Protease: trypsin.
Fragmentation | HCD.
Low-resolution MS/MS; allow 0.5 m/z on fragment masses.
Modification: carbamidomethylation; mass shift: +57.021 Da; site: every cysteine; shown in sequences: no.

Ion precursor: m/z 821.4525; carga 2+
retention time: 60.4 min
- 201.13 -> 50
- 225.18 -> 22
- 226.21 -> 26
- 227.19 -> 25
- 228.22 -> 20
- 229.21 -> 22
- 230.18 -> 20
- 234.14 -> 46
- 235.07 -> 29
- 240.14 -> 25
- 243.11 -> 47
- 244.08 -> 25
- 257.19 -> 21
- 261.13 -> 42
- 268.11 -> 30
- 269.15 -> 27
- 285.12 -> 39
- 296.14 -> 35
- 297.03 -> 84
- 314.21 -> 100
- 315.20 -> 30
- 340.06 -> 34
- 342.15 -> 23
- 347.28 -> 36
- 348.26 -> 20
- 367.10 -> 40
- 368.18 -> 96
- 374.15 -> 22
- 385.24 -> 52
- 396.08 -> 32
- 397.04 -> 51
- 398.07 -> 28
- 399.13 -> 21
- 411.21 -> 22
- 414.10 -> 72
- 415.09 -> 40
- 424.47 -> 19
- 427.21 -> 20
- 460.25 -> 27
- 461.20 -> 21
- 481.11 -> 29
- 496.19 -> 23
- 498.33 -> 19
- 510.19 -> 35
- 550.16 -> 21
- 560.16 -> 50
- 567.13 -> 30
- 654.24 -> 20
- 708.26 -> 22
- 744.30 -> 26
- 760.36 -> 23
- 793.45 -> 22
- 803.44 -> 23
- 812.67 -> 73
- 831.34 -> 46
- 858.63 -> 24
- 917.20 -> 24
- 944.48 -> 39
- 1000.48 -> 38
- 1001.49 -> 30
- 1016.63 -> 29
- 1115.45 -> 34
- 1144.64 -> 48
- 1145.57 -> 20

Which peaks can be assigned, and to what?
261.13,y2
374.15,y3
560.16,y4
760.36,y6
831.34,y7
944.48,y8
1144.64,y10
243.11,b2
314.21,b3
385.24,b4
498.33,b5
225.18,b2-H2O
226.21,b2-NH3
296.14,b3-H2O
367.10,b4-H2O
368.18,b4-NH3
793.45,b8-H2O
812.67,p-H2O^2
1145.57,y10 M+1

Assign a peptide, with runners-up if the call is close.
QNAALSILAAEWLNK (very high, 99%)

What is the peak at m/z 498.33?
m/z 498.33 = b5; the first 5 residues (QNAAL), charge 1+.